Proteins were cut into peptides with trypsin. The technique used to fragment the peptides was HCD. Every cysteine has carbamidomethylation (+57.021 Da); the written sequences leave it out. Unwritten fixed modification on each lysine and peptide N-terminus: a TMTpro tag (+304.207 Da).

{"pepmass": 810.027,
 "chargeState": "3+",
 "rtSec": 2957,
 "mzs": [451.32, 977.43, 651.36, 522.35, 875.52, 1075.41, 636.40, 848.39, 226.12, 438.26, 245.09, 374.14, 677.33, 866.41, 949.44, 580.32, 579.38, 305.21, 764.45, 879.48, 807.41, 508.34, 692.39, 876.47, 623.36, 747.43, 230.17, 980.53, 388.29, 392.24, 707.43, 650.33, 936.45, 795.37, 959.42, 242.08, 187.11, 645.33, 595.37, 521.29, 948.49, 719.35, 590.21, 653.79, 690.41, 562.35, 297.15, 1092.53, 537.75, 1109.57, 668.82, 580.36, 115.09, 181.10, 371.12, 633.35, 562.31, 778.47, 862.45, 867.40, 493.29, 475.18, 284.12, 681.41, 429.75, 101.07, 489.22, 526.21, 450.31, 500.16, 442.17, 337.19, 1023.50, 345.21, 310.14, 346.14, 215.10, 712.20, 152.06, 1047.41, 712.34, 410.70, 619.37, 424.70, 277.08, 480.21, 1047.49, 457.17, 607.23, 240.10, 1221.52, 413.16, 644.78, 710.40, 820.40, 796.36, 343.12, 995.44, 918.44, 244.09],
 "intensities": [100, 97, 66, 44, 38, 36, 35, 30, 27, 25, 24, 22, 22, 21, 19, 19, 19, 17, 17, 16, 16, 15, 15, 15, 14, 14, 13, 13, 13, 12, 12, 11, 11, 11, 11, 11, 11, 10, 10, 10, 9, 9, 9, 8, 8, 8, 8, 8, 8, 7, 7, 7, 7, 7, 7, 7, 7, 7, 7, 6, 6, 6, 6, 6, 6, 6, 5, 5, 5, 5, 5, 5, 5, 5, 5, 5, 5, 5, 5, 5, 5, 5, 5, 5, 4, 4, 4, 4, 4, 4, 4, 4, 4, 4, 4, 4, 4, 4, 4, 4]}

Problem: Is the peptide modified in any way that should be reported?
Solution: Yes, the peptide carries phosphorylation on S4 and oxidation on M8.

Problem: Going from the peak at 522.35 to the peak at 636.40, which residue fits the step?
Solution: The spacing comes out at 114.05. That corresponds to asparagine (N), residue mass 114.04.

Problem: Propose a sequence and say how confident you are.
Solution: SEES(ph)EEPM(ox)ETDQNAK (near certain)

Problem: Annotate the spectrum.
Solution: imm(Q) 101.07; cleaved tag 305.21; int(EPM(ox)) 374.14; b1 392.24; y1 451.32; int(PM(ox)ET) 475.18; a2 493.29; b2 521.29; y2 522.35; int(PM(ox)ETD) 590.21; y3-17 619.37; y3 636.40; y9-64^2 645.33; b3 650.33; y9-17^2 668.82; y9^2 677.33; b4-98 719.35; y4-17 747.43; y4 764.45; b5-98 848.39; y5-17 862.45; y5 879.48; b6-98 977.43; y6 980.53; a6 1047.41; b6 1075.41; y7-17 1092.53; y7 1109.57; b8-98 1221.52

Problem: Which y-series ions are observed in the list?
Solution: y1, y2, y3, y4, y5, y6, y7 and y9.